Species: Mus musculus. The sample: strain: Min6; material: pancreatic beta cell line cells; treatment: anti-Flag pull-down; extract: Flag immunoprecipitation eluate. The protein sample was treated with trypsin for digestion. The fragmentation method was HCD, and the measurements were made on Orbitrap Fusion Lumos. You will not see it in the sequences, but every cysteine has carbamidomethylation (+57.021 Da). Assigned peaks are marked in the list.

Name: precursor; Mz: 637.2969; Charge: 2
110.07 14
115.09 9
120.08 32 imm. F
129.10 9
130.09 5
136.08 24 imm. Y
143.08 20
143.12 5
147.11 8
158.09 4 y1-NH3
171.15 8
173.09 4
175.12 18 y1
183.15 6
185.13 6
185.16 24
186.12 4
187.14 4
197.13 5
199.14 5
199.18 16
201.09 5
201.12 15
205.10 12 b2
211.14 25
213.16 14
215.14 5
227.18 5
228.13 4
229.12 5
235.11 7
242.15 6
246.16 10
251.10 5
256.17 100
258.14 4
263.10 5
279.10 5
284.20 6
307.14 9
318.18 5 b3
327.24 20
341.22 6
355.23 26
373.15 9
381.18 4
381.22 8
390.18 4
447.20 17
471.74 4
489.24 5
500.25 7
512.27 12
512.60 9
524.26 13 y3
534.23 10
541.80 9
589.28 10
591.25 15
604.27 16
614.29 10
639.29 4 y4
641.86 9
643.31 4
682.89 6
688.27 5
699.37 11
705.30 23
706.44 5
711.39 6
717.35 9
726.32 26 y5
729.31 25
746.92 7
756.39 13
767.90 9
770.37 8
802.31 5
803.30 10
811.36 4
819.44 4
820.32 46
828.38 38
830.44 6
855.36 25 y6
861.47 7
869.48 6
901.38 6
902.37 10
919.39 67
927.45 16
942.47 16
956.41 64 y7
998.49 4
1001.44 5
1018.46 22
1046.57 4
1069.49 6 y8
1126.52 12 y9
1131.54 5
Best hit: FGITESDWYR (prob. 0.99)
Modifications: none | Molecular formula: C59H80N14O18 | Mass error: +1.4 ppm | Matched intensity: 20% | Bond coverage: 8 of 9 | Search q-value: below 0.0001 | Protein: Protein BANP (Banp, Q8VBU8) | Protein positions: 305-314 | Neutral mass: 1272.579 Da | Residues the ladder does not order: W8-Y9
Probable co-eluting peptide: LPPGEYVLVPSTFEPHK, charge 3, m/z 637.34; its peaks: y1 147.11, b2 211.14, y3 381.22, b7 756.39, b8 869.48, y8 942.47